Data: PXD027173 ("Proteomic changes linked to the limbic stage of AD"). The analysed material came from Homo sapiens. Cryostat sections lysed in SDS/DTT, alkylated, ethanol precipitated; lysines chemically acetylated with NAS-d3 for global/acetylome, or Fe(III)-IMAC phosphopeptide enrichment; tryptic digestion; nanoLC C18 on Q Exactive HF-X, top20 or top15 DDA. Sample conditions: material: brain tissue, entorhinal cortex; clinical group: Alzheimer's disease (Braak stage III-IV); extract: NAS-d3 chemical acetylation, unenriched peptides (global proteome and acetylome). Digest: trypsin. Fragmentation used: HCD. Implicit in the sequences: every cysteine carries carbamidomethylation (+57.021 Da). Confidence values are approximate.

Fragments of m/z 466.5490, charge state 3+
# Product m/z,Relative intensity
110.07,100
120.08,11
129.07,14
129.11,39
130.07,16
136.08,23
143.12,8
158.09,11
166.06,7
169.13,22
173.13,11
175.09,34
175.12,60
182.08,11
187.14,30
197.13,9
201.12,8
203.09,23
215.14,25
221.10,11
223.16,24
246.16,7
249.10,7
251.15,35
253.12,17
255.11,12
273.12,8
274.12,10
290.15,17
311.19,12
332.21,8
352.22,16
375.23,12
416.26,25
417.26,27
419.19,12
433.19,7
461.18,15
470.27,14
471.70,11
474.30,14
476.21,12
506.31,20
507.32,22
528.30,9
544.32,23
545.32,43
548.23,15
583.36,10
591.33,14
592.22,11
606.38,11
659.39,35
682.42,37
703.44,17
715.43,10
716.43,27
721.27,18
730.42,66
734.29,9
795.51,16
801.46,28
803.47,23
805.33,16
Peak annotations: 175.12 [y1] | 290.15 [y2] | 419.19 [y3] | 476.21 [y4] | 734.29 [y6] | 805.33 [y7] | 471.70 [y8++] | 158.09 [y1-NH3] | 273.12 [y2-NH3] | 110.07 [imm H]
Proposed sequence: NDLIHAEEGEDR, probability 0.99
Modified residues: none; Theoretical neutral mass: 1396.6219 Da; Share of listed intensity explained: 20%; Organism: Homo sapiens; Observed mass: 1396.625 Da
Probably mixed in: HLVLPPTR, 2+, precursor 466.79. Ions: 251.15 [b2] | 470.27 [y4] | 583.36 [y5] | 682.42 [y6] | 795.51 [y7]